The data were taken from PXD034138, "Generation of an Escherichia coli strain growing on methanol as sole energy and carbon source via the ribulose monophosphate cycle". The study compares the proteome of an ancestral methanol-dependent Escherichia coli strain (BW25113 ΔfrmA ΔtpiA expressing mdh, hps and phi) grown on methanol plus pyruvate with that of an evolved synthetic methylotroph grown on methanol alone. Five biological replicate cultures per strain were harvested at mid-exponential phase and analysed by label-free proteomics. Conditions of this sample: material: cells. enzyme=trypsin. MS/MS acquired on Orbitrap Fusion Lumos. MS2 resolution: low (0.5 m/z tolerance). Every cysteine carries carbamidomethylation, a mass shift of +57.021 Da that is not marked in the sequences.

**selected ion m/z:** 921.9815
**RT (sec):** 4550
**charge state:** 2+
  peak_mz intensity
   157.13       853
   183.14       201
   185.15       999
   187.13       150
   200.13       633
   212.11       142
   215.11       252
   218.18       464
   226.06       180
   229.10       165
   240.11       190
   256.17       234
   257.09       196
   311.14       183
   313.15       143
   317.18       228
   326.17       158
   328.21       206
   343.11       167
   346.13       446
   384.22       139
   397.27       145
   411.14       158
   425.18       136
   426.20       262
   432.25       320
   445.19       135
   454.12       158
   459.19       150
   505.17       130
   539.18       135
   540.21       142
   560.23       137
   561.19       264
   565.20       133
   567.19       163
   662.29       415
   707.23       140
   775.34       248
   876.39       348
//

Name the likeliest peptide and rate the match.
ALAQQNGGNITLTEDVAK
Probability: 0.99
Other candidates: none found

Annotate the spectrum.
218.18 is y2, 317.18 is y3, 432.25 is y4, 561.19 is y5, 662.29 is y6, 775.34 is y7, 876.39 is y8, 185.15 is b2, 256.17 is b3, 384.22 is b4, 200.13 is y2-H2O, 157.13 is a2

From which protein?
Ornithine carbamoyltransferase (argI, Q8XCB8), residues 204 to 221.

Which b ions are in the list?
b2, b3 and b4.

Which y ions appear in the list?
y2, y3, y4, y5, y6, y7 and y8.

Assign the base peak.
The m/z 185.15 peak is b2, meaning the first 2 residues (AL), charge 1+.